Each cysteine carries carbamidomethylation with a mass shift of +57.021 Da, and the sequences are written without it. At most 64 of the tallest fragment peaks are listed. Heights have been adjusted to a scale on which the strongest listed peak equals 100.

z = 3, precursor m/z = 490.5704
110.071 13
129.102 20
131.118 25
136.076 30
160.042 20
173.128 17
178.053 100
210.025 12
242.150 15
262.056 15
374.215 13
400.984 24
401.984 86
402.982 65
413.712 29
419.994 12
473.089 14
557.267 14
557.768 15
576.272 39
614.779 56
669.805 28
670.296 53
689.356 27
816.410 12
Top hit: LQDSAEHLSDQAR
How sure: 99%
Formula: C59H96N20O24
Calculated mass: 1468.6906 Da
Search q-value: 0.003
Precursor neutral mass: 1468.689 Da
Residues whose order the peaks leave open: L1-Q2, S4-E6, S9-D10, Q11-R13
Assignments:
374.215,y3
576.272,y5
689.356,y6
413.712,y7 2+
557.267,y10 2+
614.779,y11 2+
242.150,b2
669.805,y12-H2O 2+
670.296,y12-NH3 2+
110.071,imm H
557.768,y10 2+ M+1

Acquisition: Sample conditions: material: biological traces on historical clothing; extract: SDS-PAGE single band, trypsin digest. enzyme=trypsin. For these measurements the instrument was Orbitrap Astral.